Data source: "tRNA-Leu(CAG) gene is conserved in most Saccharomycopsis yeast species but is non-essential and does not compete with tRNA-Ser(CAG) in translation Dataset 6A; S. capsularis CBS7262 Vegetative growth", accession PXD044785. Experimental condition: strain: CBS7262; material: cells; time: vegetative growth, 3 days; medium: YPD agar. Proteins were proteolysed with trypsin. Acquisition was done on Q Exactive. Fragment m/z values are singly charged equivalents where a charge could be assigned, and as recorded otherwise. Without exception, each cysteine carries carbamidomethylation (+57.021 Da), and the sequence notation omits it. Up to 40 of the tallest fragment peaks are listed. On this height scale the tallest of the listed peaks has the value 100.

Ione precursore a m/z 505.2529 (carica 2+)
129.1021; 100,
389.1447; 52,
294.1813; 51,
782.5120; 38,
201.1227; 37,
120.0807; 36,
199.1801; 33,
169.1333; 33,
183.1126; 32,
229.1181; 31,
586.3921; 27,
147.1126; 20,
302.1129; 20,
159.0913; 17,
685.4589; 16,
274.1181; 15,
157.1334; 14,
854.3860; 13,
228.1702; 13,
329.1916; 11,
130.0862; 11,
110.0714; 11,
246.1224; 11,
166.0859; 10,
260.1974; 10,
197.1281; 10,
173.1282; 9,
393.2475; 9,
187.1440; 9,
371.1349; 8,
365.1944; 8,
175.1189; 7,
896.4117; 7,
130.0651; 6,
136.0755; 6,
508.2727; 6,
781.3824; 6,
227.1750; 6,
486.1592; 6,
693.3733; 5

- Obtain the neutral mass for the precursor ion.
  It comes to 1008.491 Da, via (m/z − 1.00728) × 2.

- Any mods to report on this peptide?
  None to report.

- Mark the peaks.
  y1 166.0859, y2 294.1813, y3 393.2475, y4 508.2727, y6 781.3824, y7 896.4117, b2 229.1181, a2 201.1227, internal-DSW-18 371.1349, internal-DSW 389.1447, immonium F 120.0807, immonium W 159.0913

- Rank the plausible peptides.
  LDSWDVKF
Assignment confidence: 99%

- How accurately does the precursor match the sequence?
  m/z (calc) = 505.2531; error = -0.4 ppm.